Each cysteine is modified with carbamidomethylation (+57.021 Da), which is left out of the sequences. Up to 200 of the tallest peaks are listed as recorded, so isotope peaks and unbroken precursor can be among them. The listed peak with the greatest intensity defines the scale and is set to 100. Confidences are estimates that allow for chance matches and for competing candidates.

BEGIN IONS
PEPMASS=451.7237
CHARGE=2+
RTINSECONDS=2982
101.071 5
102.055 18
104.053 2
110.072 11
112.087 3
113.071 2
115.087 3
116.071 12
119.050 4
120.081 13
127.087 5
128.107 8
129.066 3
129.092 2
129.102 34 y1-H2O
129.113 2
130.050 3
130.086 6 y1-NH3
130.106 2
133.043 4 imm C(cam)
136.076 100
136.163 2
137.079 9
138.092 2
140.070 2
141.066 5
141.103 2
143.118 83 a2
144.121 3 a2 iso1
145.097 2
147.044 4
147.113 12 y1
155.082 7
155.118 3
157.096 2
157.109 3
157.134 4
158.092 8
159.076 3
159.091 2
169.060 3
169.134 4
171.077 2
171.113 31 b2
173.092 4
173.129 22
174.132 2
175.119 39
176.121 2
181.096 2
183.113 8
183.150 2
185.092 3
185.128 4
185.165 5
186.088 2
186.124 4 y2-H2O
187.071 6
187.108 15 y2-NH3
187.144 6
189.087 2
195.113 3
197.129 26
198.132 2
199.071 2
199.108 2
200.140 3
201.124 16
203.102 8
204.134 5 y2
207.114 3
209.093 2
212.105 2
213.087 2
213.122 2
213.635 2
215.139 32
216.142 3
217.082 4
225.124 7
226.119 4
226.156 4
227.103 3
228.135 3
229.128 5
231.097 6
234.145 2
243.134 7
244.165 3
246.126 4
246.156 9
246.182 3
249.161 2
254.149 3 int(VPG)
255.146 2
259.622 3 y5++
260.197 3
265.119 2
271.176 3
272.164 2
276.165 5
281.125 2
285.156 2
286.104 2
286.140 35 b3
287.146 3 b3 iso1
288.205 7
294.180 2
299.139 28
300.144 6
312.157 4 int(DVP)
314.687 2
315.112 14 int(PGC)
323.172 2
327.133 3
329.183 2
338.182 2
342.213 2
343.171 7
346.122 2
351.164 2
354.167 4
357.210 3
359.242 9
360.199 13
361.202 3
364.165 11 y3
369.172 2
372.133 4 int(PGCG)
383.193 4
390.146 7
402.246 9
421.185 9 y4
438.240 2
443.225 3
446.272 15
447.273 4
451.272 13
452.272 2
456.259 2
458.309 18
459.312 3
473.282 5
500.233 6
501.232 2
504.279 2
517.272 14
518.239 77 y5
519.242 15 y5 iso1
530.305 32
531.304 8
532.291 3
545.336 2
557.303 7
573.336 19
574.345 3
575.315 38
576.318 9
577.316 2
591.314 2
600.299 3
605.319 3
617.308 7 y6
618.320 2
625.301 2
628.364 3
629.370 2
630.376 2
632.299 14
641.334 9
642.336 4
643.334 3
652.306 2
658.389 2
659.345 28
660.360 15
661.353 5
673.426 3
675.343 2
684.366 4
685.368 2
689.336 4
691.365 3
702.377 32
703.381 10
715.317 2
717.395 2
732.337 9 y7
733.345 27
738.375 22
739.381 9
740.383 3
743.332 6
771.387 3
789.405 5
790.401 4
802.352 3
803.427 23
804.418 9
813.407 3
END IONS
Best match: GIDVPGCGK 99%
Mods: only the fixed ones
Precursor error: +0.1 ppm
Share of listed intensity explained: 25%
Cleavages seen: 7 of 8
Protein match: Splicing factor U2AF subunit (DPMN_024274, A0A9D4RC58)
Precursor neutral mass: 901.433 Da
Residues whose order the peaks leave open: G1-I2

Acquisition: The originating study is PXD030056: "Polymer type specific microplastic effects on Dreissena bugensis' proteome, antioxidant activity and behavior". Taxonomy: Dreissena rostriformis bugensis. Recorded for this sample: material: digestive gland. Digestion: trypsin. Instrument: Q Exactive HF-X.